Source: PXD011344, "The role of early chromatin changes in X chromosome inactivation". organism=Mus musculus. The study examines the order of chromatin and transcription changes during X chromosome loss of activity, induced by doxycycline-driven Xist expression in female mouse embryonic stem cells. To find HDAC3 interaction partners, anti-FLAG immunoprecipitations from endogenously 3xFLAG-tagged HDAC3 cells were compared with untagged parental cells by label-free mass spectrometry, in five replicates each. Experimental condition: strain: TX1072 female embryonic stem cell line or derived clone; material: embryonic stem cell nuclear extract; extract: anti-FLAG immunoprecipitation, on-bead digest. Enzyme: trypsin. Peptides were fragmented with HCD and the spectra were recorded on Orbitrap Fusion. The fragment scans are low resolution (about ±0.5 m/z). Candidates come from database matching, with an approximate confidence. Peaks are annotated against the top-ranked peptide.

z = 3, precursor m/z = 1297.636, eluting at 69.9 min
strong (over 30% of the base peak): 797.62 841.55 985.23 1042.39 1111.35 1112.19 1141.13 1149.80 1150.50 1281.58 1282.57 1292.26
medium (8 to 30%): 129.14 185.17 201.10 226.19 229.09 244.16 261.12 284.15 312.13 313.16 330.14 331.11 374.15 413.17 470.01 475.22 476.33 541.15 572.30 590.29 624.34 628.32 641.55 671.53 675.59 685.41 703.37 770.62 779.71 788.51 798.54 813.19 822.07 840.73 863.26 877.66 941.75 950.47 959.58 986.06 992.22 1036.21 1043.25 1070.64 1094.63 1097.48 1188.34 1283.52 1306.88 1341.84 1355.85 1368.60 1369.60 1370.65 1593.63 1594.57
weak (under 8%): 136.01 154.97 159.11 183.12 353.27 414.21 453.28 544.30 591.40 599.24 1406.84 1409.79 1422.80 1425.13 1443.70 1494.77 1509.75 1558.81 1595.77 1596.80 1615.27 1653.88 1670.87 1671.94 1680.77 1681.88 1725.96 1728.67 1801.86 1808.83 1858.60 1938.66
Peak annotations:
244.16 → y2 +PK
331.11 → y3 +S
475.22 → y5 +SG
863.26 → y9
950.47 → y10 +S
1097.48 → y11 +F
1281.58 → y13 +PS
641.55 → y13^2+
1368.60 → y14 +S
1593.63 → y16 +PQ
797.62 → y16^2+
1680.77 → y17 +S
1808.83 → y19 +GA
1111.35 → y22^2+ +PWE
229.09 → b2 +EV
330.14 → b3 +T
703.37 → b6 +PYI
959.58 → b8 +KK
1355.85 → b12
779.71 → b14^2+ +SD
1670.87 → b15 +L
1042.39 → b18^2+ +PWE
1070.64 → b19^2+ +G
1149.80 → b21^2+ +AS
129.14 → y1-18
226.19 → y2-18
312.13 → b3-18
1653.88 → b15-17
201.10 → a2
313.16 → y3-18 or b3-17
590.29 → y6 or b5
136.01 → imm Y
159.11 → imm W
476.33 → y5 M+1
1282.57 → y13 M+1
1369.60 → y14 M+1
Best candidate: EVTPYIKKPSLVSDLPWEGASPQSPSFSGSEDSGSPK (almost certain)
Mods: none; Protein's organism: Mus musculus; Measured neutral mass: 3889.886 Da